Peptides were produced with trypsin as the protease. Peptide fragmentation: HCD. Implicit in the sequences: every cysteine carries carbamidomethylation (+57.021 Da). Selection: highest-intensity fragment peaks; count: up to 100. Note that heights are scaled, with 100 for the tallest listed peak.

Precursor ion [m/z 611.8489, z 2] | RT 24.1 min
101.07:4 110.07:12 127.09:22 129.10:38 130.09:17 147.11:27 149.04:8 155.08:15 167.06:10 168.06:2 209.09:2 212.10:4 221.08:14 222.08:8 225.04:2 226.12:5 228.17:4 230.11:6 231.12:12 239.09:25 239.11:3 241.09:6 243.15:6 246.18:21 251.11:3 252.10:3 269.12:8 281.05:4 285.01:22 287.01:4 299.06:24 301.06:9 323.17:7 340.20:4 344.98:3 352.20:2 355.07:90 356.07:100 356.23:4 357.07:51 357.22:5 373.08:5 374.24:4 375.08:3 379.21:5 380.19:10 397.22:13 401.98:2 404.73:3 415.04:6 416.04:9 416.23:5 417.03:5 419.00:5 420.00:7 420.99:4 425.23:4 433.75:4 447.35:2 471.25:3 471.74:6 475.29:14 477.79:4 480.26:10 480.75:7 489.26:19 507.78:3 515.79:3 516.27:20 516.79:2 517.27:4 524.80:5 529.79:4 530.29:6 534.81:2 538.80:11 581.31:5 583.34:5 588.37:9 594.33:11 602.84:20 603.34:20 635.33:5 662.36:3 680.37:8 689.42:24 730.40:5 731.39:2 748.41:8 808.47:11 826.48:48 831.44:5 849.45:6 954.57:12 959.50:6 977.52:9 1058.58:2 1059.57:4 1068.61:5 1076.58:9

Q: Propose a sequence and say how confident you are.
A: GPNKHTLTQVK - 0.99

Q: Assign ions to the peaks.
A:
  147.11 y1
  246.18 y2
  374.24 y3
  475.29 y4
  588.37 y5
  689.42 y6
  826.48 y7
  954.57 y8
  477.79 y8^2
  1068.61 y9
  534.81 y9^2
  583.34 y10^2
  155.08 b2
  269.12 b3
  397.22 b4
  635.33 b6
  748.41 b7
  849.45 b8
  425.23 b8^2
  977.52 b9
  489.26 b9^2
  1076.58 b10
  538.80 b10^2
  129.10 y1-18
  130.09 y1-17
  228.17 y2-18
  356.23 y3-18
  357.22 y3-17
  808.47 y7-18
  404.73 y7-18^2
  251.11 b3-18
  252.10 b3-17
  379.21 b4-18
  380.19 b4-17
  516.27 b5-18
  730.40 b7-18
  731.39 b7-17
  831.44 b8-18
  416.23 b8-18^2
  959.50 b9-18
  480.26 b9-18^2
  480.75 b9-17^2
  1058.58 b10-18
  1059.57 b10-17
  529.79 b10-18^2
  530.29 b10-17^2
  127.09 a2
  602.84 precursor-18^2
  603.34 precursor-17^2
  212.10 int PN
  230.11 int TQ
  239.11 int HT
  243.15 int NK
  340.20 int PNK
  352.20 int HTL
  101.07 imm(Q)
  110.07 imm(H)